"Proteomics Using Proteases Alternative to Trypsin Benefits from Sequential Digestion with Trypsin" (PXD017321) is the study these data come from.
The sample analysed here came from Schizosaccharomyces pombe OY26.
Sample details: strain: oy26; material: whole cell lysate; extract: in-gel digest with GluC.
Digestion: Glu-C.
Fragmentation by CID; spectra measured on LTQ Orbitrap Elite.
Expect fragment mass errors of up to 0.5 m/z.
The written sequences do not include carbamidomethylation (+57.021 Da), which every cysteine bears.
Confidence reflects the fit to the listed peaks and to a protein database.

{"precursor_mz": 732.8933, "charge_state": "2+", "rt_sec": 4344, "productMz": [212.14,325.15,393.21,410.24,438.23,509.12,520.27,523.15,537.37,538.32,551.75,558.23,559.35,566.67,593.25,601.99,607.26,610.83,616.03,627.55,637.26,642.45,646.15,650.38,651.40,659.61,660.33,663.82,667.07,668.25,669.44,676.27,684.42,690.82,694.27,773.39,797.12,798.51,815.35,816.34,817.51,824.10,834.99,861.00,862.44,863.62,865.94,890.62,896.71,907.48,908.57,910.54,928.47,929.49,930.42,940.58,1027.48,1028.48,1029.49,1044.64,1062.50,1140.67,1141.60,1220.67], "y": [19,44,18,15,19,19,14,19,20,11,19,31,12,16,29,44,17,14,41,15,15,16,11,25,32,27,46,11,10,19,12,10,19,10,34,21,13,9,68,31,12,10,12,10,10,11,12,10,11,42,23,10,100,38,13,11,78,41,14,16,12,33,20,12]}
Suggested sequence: PNLLVLTRHGESE
Conf.: confident
Precursor error: -0.8 ppm
Explained intensity: 54%
Organism: Schizosaccharomyces pombe
Neutral mass: 1463.772 Da
Termini: one end was not made by the enzyme
Fragment annotation: 212.14 -> b2; 325.15 -> b3; 410.24 -> a4; 438.23 -> b4; 520.27 -> b5-NH3; 537.37 -> b5; 558.23 -> y5; 559.35 -> y5 isotope; 616.03 -> b11++; 627.55 -> y11++; 650.38 -> b6; 684.42 -> y12++; 815.35 -> y7; 816.34 -> y7 isotope; 890.62 -> b8-NH3; 907.48 -> b8; 908.57 -> b8 isotope; 928.47 -> y8; 929.49 -> y8 isotope; 1027.48 -> y9; 1028.48 -> y9 isotope; 1044.64 -> b9; 1140.67 -> y10; 1141.60 -> y10 isotope